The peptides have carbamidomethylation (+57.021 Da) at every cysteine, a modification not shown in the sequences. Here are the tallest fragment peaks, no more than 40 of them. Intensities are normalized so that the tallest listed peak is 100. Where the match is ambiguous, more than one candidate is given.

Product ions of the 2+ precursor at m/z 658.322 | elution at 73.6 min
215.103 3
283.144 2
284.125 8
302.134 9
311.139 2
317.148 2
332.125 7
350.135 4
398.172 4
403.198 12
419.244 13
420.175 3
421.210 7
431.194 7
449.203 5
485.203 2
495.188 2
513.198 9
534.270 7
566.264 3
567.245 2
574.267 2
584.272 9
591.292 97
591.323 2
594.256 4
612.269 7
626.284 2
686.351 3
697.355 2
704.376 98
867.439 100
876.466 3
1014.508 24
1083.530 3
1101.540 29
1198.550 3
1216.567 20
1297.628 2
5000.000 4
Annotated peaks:
419.24  y3
534.27  y4
591.29  y5
704.38  y6
867.44  y7
1014.51  y8
1101.54  y9
1216.57  y10
215.10  b2
302.13  b3
449.20  b4
612.27  b5
574.27  y5-NH3
1083.53  y9-H2O
1198.55  y10-H2O
284.13  b3-H2O
431.19  b4-H2O
594.26  b5-H2O
421.21  a4
584.27  a5
283.14  internal FY-CO
311.14  internal FY
332.13  internal DSF-H2O
350.14  internal DSF
398.17  internal SFY
513.20  internal DSFY
Possible sequences:
1) VDSFYIGDMLR | 0.99
Explained intensity: 92%
Bonds covered: 8 of 10
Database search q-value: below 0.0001
Order taken from the database: M9-R11

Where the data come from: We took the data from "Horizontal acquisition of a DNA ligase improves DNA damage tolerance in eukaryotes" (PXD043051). The sample originates from Adineta vaga. Sample details: material: whole animal soluble protein extract. Enzyme used for proteolysis: trypsin. The mass spectrometer used for acquisition was timsTOF Pro.